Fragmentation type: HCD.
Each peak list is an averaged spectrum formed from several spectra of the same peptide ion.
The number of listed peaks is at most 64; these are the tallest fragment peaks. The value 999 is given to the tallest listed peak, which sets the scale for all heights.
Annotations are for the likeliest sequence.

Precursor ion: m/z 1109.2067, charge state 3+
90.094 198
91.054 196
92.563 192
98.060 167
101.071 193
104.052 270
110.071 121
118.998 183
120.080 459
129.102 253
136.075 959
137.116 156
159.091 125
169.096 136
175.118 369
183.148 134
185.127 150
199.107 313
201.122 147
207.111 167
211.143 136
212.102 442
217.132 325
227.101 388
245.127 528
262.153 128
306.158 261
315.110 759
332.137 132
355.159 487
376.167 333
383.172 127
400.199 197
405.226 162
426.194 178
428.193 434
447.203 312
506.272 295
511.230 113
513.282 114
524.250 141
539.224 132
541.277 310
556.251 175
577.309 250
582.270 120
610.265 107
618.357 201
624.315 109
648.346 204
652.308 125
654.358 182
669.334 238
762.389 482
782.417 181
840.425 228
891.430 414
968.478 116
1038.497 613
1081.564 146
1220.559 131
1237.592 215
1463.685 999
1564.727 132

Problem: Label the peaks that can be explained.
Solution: y1+ at 175.118, y2+ at 306.158, y3+ at 405.226, y4+ at 506.272, y5+ at 577.309, y6+ at 648.346, y7+ at 762.389, y8+ at 891.430, y9+ at 1038.497, y11+ at 1237.592, y13+ at 1463.685, y14+ at 1564.727, b6+ at 556.251, b7+ at 669.334, b8+ at 782.417, b10+ at 968.478, b11+ at 1081.564, y4-NH3++ at 245.127, y11-NH3+ at 1220.559, b6-NH3+ at 539.224, b7-NH3+ at 652.308, a2+ at 101.071, int. AP at 169.096, int. LP-CO at 183.148, int. LA at 185.127, int. TP at 199.107, int. TV at 201.122, int. LP at 211.143, int. PN at 212.102, int. PE at 227.101, int. PNC at 315.110, int. PEQ at 355.159, int. PFM at 376.167, int. PEQA at 426.194, int. PNCL at 428.193, int. PFMA at 447.203, int. PNCLL at 541.277, int. PFMAY at 610.265, int. PNCLLL at 654.358, M immonium at 104.052, F immonium at 120.080, Y immonium at 136.075

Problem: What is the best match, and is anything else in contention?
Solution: GAPNCLLLADLPFMAYATPEQAFENAATVMR, probability 0.99

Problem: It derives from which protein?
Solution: 3-methyl-2-oxobutanoate hydroxymethyltransferase (panB, P31057), residues 75 to 105.

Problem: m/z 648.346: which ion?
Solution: The ion at m/z 648.346 is y6+, corresponding to the last 6 residues (AATVMR), charge 1+.

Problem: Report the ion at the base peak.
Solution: That peak, m/z 1463.685, is y13+: the last 13 residues (PEQAFENAATVMR), charge 1+.